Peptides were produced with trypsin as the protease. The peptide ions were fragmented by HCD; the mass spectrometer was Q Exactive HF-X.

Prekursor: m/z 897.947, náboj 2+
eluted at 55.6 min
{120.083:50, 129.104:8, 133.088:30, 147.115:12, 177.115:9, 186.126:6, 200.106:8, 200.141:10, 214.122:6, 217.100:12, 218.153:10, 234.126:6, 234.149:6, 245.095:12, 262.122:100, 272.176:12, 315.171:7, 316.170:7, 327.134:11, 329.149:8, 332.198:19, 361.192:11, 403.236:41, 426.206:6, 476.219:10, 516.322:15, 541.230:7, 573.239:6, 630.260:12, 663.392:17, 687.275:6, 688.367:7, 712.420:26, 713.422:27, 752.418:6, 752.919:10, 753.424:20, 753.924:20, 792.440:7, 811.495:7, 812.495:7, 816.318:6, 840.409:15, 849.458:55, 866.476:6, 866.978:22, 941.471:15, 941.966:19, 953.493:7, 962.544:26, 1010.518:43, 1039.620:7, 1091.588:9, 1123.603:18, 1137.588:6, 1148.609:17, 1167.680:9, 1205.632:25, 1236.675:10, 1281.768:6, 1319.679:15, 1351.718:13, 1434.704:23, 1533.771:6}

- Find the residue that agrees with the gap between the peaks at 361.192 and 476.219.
  Gap 115.027: aspartate (D), residue mass 115.027.

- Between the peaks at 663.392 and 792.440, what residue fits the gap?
  The distance between the peaks is 129.048, which fits the residue mass of glutamate (E), 129.043.

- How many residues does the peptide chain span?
  Residue count: 17.

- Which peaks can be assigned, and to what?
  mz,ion
262.122,b2
849.458,y8
120.083,immonium F
403.236,y4
962.544,y9
1205.632,y12
1434.704,y14
332.198,y3
663.392,y6
1148.609,y11
516.322,y5
1319.679,y13
147.115,y1
245.095,b2-NH3
630.260,b6-NH3
361.192,b3
200.141,y2-H2O
476.219,b4
218.153,y2
1091.588,y10
329.149,int NVD
129.104,y1-H2O
315.171,y3-NH3
792.440,y7
234.126,a2
1533.771,y15
186.126,int NV-CO
214.122,int NV
573.239,b5-NH3

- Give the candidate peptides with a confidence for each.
  FNVDNGGEIGEFIANAK - very strong, 99%
Likely also present: ENTVDLLGINYYQPR (2+), giving y2 272.176, y6 840.409, y7 953.493, y8 1010.518, y9 1123.603, y11 1351.718